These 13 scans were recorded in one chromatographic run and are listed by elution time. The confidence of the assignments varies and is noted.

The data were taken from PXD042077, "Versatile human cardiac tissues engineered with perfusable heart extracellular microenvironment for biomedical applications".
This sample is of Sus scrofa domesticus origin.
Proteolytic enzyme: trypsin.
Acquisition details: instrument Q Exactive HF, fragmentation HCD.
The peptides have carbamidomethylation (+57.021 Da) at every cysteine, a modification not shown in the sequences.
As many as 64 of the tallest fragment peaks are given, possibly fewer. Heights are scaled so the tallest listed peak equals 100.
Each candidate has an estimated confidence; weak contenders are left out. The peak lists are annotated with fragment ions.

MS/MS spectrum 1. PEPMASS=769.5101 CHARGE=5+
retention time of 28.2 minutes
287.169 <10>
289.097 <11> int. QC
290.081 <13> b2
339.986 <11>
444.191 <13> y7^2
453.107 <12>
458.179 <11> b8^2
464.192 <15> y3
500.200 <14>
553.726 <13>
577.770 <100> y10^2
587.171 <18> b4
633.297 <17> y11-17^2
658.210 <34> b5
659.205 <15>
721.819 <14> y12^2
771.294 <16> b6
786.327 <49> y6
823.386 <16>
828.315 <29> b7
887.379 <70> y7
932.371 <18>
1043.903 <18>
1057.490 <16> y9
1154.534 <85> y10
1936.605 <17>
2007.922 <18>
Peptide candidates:
  CECHALGSTNGQCDVHTGQCECQPGITGQHCER (90%)
Chemical formula: C147H231N53O57S6

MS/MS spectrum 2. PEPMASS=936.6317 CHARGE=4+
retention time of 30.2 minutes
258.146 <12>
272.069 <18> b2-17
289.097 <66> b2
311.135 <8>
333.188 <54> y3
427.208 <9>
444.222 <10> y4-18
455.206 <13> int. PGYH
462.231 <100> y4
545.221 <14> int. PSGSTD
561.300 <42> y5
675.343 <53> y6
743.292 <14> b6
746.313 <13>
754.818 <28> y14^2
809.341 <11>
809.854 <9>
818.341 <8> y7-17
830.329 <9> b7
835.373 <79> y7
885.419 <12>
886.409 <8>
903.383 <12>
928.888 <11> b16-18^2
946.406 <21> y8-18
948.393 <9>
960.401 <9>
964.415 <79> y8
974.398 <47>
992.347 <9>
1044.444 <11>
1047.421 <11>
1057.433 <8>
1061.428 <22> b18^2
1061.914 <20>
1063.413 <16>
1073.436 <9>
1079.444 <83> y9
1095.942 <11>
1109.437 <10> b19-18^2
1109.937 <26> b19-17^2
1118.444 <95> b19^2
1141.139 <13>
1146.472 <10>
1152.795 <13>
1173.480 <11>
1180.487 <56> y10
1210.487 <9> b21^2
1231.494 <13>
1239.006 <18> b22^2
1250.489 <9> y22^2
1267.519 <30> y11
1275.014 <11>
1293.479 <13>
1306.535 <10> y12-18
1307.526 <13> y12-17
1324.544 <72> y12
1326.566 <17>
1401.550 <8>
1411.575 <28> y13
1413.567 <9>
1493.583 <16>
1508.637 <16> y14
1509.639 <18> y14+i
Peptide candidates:
  CQPGYHSLTEAGCRPCSCNPSGSTDECNVETGR (99%)
Chemical formula: C145H227N49O58S5

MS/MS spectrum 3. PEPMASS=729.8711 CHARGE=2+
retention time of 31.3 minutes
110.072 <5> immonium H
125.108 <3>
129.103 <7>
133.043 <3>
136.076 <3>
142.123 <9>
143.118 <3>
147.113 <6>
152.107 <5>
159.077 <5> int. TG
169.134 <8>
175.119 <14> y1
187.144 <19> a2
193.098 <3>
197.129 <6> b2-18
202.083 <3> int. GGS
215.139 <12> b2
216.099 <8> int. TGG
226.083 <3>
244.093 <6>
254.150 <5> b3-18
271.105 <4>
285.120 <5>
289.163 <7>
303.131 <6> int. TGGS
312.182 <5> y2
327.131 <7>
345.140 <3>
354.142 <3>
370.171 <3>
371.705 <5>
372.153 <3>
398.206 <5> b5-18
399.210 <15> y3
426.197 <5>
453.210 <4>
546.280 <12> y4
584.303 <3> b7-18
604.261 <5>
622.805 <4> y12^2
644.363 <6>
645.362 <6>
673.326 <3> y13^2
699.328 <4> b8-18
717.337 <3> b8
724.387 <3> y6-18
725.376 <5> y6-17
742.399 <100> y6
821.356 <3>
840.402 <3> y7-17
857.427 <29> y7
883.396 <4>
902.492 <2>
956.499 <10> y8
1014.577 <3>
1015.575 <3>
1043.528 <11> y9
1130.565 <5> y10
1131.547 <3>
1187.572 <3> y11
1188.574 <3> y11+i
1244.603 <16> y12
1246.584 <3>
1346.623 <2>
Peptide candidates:
  LTGGSSVDPVFSHR (99%)
Chemical formula: C63H99N19O21

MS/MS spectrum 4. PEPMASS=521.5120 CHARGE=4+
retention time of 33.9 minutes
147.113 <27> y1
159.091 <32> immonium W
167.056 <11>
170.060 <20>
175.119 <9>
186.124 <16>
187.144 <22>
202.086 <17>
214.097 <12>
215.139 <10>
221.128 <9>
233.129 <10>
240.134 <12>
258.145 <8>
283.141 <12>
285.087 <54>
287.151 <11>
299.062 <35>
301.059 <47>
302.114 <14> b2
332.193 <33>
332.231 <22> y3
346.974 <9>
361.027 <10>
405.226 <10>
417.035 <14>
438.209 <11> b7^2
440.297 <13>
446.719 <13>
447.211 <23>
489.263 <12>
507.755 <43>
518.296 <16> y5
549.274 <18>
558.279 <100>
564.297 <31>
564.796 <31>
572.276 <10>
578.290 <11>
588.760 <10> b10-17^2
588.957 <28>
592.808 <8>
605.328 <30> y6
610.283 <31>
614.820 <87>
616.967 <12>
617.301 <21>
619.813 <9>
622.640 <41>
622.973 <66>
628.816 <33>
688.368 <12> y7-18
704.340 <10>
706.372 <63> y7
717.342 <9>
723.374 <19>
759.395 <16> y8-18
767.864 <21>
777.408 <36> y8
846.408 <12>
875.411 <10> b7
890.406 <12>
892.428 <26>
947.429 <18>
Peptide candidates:
  WDPYKQGFGNIATSADGKK (90%)
Chemical formula: C94H139N25O29

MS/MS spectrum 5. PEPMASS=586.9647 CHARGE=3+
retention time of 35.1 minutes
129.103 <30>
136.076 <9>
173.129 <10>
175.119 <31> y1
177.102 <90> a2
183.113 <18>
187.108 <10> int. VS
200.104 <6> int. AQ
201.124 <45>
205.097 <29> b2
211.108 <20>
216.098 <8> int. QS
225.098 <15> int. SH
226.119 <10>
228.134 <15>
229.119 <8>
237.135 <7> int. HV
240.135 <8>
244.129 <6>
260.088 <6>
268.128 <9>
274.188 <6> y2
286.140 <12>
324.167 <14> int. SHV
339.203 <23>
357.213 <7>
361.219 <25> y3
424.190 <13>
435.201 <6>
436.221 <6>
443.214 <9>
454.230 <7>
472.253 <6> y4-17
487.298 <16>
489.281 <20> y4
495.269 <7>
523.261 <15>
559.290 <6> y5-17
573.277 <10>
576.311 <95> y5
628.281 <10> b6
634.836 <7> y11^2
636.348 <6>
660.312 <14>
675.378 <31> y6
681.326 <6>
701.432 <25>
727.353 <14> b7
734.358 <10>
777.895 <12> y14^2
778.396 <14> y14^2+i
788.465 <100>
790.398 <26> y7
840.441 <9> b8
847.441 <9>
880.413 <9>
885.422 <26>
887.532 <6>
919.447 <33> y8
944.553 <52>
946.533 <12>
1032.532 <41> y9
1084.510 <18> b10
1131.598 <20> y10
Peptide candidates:
  GFAQSHVLEDVSQSVR (99%)
Chemical formula: C75H119N23O26
Another precursor seems to contribute: EVGVSITAAAVR (2+, m/z 586.84): b2 229.119, b3 286.140, y5 487.298, y7 701.432, y8 788.465, y9 887.532, y10 944.553

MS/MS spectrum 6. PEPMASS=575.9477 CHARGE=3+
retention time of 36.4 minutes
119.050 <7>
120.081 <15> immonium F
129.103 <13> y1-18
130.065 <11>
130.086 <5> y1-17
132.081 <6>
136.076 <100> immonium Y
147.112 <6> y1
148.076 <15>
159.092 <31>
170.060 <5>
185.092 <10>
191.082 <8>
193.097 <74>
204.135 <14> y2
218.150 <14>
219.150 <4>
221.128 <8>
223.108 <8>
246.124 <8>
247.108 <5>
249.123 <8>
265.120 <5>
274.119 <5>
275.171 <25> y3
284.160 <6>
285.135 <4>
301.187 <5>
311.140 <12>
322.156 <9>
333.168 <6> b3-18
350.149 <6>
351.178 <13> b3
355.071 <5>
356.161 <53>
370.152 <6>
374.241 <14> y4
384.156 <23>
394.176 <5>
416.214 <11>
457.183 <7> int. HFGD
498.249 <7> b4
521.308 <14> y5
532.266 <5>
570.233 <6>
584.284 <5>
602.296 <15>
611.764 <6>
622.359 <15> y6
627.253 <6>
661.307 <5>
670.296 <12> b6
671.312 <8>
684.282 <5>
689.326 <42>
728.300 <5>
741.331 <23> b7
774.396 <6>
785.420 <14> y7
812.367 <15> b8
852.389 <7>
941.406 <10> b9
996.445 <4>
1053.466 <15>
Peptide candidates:
  NVHFGDAAEYTFVAGK (99%)
Chemical formula: C79H112N20O24

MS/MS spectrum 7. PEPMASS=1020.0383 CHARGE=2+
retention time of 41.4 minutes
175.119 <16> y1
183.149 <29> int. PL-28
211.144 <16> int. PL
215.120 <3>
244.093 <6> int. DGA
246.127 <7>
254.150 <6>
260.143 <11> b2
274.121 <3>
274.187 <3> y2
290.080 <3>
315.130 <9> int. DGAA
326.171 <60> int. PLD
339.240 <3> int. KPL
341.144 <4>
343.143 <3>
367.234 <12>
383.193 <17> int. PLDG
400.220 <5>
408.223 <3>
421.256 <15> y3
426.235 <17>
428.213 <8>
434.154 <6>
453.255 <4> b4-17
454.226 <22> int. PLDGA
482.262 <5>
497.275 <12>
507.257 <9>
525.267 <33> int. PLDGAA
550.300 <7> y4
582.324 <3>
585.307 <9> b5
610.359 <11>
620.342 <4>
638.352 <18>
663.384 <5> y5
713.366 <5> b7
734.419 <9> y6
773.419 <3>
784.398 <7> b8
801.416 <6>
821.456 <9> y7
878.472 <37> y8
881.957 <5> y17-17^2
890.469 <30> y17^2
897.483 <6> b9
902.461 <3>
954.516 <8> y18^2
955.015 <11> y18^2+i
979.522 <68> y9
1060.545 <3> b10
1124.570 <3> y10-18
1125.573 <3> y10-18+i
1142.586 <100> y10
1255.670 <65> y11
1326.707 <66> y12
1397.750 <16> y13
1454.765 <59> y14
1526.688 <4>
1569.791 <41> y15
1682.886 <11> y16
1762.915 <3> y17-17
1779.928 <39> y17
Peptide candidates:
  MKPLDGAALYTGSALEFVR (99%)
Chemical formula: C92H147N23O27S

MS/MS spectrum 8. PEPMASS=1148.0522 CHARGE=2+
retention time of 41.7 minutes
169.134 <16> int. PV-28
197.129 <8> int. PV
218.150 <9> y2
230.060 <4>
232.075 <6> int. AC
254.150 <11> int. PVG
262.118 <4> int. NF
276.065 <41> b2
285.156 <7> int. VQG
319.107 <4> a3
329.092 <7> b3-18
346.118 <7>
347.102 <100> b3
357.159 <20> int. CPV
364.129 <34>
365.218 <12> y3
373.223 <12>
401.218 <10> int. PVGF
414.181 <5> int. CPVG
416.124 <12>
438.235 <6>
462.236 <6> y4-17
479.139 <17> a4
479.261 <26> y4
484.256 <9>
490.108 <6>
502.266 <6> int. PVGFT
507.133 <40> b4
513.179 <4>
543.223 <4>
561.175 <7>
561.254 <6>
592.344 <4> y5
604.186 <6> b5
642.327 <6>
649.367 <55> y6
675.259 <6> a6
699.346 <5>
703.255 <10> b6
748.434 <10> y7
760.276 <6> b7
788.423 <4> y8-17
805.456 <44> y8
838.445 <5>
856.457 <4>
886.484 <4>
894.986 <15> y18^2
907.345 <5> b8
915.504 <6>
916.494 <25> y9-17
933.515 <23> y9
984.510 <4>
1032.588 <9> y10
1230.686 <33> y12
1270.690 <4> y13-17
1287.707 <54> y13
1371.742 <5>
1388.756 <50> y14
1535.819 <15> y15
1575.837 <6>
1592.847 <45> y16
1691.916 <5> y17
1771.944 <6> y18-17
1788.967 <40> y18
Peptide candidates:
  CDACPVGFTGPTVQGVGINFAK (99%)
Chemical formula: C100H155N27O31S2

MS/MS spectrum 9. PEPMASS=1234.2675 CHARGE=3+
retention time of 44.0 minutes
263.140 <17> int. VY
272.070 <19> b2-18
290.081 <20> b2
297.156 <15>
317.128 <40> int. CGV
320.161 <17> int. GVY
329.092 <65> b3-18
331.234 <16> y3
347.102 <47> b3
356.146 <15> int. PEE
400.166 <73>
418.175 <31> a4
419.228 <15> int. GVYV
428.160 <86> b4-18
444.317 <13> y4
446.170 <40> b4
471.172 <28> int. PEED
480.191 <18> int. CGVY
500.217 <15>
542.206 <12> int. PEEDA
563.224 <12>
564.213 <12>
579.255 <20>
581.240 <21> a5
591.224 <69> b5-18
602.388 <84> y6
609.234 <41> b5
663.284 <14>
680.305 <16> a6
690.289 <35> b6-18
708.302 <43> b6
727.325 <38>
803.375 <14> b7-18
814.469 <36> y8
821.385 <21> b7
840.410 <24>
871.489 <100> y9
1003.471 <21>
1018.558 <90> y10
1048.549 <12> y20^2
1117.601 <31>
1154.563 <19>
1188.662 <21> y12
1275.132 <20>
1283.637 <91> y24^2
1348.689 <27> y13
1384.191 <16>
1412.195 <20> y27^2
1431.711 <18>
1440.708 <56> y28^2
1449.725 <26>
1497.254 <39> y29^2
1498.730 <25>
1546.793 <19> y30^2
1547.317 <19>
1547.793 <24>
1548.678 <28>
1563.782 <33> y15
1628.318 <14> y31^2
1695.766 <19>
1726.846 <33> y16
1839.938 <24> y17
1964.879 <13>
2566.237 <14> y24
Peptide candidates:
  ECGVYVIGGSIPEEDAGKLYNTCAVFGPDGTLLAK (99%)
Chemical formula: C163H254N40O54S2

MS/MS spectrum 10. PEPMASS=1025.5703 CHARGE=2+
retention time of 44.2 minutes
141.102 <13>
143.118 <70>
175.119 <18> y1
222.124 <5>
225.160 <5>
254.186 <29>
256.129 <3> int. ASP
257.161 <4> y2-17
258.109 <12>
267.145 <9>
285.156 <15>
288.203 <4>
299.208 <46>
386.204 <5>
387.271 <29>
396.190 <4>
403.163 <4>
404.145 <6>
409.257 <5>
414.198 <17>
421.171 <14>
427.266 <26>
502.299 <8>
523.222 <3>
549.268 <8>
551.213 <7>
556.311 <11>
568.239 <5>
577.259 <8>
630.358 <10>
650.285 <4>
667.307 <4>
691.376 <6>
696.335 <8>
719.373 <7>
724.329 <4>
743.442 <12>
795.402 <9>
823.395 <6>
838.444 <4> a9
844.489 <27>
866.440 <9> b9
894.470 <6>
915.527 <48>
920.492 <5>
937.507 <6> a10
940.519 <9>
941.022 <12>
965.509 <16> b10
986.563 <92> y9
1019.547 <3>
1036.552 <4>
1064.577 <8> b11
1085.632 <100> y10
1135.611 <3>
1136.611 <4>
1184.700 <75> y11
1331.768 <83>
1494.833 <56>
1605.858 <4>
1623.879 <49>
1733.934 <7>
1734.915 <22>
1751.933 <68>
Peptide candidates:
  HLVSSASPSVVLSTKPADVR (60%)
  another sequence or form (40%)

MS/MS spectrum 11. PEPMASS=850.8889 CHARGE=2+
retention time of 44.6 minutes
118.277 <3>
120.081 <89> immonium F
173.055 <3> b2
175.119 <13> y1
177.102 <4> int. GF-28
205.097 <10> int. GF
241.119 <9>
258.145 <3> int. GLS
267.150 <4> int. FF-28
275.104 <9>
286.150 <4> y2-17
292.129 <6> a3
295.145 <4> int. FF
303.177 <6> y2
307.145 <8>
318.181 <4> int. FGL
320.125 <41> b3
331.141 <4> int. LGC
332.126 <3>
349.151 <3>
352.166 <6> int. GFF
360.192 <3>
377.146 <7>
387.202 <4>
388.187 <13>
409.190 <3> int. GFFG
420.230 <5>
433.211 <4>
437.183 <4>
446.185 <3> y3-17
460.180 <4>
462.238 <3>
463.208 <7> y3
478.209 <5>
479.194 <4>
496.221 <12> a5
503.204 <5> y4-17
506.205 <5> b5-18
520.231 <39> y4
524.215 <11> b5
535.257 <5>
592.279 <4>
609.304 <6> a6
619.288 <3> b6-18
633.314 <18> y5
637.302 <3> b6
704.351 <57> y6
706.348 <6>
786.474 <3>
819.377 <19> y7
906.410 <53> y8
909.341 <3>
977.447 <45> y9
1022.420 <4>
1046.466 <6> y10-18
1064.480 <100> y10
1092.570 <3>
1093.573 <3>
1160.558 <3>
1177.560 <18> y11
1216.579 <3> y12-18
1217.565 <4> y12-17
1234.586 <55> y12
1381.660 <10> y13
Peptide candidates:
  DGFFGLSASDALGCQR (99%)
Chemical formula: C72H109N21O25S

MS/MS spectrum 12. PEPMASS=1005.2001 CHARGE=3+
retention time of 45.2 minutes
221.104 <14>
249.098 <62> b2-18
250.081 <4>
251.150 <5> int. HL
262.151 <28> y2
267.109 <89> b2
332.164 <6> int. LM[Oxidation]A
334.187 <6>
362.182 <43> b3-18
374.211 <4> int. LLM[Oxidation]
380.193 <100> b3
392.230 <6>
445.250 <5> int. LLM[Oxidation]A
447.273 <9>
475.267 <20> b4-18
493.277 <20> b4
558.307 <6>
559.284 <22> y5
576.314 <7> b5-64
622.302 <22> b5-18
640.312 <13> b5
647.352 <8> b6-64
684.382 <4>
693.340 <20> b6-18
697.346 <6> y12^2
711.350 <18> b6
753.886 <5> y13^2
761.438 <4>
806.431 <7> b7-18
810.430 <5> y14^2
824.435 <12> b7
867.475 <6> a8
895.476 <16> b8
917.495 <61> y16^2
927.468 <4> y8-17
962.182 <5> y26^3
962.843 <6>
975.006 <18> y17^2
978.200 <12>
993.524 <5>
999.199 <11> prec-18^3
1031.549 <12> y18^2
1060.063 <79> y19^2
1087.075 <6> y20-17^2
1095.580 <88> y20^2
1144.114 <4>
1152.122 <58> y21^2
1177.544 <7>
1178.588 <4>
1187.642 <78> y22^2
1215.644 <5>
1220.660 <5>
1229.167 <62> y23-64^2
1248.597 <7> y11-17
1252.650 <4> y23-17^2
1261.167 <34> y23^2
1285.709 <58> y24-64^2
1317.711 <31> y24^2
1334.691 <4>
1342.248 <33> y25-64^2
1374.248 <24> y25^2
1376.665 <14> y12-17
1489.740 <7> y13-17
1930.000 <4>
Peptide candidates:
  EHLLM[Oxidation]ALAGIDTLLIQASYTQRPAESR (99%)
Chemical formula: C131H217N37O42S

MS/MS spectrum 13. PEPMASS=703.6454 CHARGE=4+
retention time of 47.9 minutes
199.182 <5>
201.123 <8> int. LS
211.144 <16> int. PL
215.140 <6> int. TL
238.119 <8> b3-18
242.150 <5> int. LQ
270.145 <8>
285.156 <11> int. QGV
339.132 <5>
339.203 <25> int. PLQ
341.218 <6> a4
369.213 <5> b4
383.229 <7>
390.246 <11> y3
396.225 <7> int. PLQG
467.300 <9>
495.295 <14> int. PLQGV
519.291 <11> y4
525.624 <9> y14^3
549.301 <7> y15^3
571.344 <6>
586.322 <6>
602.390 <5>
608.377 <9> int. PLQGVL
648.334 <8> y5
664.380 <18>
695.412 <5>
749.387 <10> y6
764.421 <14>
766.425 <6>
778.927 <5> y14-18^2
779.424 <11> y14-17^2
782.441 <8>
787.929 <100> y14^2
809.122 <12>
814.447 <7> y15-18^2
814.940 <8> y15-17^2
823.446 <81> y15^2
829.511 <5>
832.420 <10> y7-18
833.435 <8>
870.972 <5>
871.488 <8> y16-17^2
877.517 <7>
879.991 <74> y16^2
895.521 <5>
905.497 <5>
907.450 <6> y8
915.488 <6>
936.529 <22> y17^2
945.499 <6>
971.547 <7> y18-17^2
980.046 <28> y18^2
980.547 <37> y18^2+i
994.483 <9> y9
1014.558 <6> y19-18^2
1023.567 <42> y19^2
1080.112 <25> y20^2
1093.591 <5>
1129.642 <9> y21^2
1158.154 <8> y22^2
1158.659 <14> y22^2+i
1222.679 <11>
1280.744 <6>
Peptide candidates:
  ASPLQGVLSSLLAPLRTLSGTTEESKR (99%)
Chemical formula: C121H211N35O41